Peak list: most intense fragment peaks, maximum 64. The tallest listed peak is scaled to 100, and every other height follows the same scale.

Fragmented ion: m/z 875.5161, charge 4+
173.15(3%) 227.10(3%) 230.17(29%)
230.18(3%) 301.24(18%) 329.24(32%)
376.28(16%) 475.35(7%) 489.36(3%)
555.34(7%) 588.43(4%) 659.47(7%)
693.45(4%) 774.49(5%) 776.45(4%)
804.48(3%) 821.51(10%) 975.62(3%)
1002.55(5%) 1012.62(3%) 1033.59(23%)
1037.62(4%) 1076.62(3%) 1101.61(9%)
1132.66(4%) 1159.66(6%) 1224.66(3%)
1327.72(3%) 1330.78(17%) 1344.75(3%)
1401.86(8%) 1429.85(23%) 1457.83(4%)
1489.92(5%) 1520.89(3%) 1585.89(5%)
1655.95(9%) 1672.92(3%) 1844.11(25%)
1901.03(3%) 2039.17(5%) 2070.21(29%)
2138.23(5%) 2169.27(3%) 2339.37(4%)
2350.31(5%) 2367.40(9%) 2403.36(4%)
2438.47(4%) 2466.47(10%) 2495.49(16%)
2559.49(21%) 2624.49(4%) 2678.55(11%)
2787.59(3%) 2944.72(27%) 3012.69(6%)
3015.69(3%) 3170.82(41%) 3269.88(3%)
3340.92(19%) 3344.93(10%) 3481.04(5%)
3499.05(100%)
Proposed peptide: [+229.1629]-VPEPGYTK[+229.1629]VPEPGSIK[+229.1629]VPDQGFIK[+229.1629]
Match probability: 0.99
Mods: a TMT 6/10/11-plex tag on the N-terminus, a TMT 6/10/11-plex tag on K8, a TMT 6/10/11-plex tag on K16 and a TMT 6/10/11-plex tag on K24 | Chemical formula: C152[13C]16H268N32[15N]4O43 | Error: +1.2 ppm | Source protein: Small proline-rich protein 3 (SPRR3, Q9UBC9) | Residues: 101-124 | Taxon: Homo sapiens
Peak identities: 376.28: y1 | 489.36: y2 | 693.45: y4 | 821.51: y5 | 1033.59: y7 | 1132.66: y8 | 1489.92: y9 | 1844.11: y13 | 2070.21: y15 | 2169.27: y16 | 2944.72: y21 | 3170.82: y23 | 329.24: b1 | 555.34: b3 | 1330.78: b8 | 1429.85: b9 | 1655.95: b11 | 2367.40: b16 | 2466.47: b17 | 2678.55: b19 | 804.48: y5-NH3 | 1076.62: y16-NH3²⁺ | 301.24: a1 | 1401.86: a9 | 2438.47: a17 | 3499.05: precursor | 227.10: int(PE) | 776.45: int(PGYTK[+229.1629]) | 230.17: tag ion

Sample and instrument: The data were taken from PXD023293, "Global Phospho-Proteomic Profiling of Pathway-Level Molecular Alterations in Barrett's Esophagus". Derived from Homo sapiens. Conditions of this sample: material: esophageal biopsy; multiplexed: Barrett's esophagus, paired adjacent normal and non-Barrett's control biopsies. Digest: trypsin. The mass spectrometer used for acquisition was Q Exactive HF-X. Where isotope peaks gave a fragment's charge, it was converted to its singly charged m/z.